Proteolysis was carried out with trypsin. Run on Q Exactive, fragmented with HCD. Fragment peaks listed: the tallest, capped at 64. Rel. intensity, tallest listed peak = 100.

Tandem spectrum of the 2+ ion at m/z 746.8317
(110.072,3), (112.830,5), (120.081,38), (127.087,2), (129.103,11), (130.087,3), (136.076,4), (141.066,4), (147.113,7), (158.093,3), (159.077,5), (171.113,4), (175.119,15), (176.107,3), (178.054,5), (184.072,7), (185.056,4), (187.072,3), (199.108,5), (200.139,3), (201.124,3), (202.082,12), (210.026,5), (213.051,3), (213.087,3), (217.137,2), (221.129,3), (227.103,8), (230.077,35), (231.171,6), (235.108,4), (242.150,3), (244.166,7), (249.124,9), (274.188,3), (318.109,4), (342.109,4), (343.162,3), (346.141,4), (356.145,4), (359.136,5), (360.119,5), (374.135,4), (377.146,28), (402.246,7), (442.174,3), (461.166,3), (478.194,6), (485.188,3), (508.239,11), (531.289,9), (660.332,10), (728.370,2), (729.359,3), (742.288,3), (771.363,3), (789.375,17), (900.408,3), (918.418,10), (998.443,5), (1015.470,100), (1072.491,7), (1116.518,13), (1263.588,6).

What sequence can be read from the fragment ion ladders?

Taking the precursor at m/z 746.8317 with its charge of 2+, we get a neutral mass of 1491.649 Da.

The y ladder begins at 19.018 (water plus a proton) and is read from the C-terminus:
y1 175.119: +156.101 = R
y2 274.188: +99.069 = V
y3 402.246: +128.058 = Q
y4 531.289: +129.043 = E
y5 660.332: +129.043 = E
y6 789.375: +129.043 = E
y7 918.418: +129.043 = E
y8 1015.470: +97.052 = P
y9 1116.518: +101.048 = T
y10 1263.588: +147.070 = F
Taking the last y ion from MH+ leaves 229.07 = possibly D + N

b series read N-terminus first; origin at a proton (1.007):
b2 230.077: +229.070 = possibly D + N
b3 377.146: +147.069 = F
b4 478.194: +101.048 = T

Together the steps give <229.070>FTPEEEEQVR, with each open stretch written as its mass.

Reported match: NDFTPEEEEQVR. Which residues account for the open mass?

- ND: calculated 229.070, observed 229.070
Total: 1491.648 Da calculated, 1491.649 Da from the precursor.

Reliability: high, 99%
Peak assignments:
1015.470  y8
120.081  Imm-F
230.077  b2
377.146  b3
789.375  y6
175.119  y1
1116.518  y9
202.082  a2
508.239  y8²⁺
660.332  y5
918.418  y7
249.124  internal FT
531.289  y4
227.103  internal PE
402.246  y3
478.194  b4
1263.588  y10
360.119  b3-NH3
199.108  internal TP
359.136  b3-H2O
998.443  y8-NH3
356.145  internal PEE
171.113  internal TP-CO
485.188  internal PEEE
742.288  internal PEEEEQ
461.166  b4-NH3
900.408  y7-H2O
221.129  internal FT-CO
158.093  y1-NH3
213.051  b2-NH3
771.363  y6-H2O
274.188  y2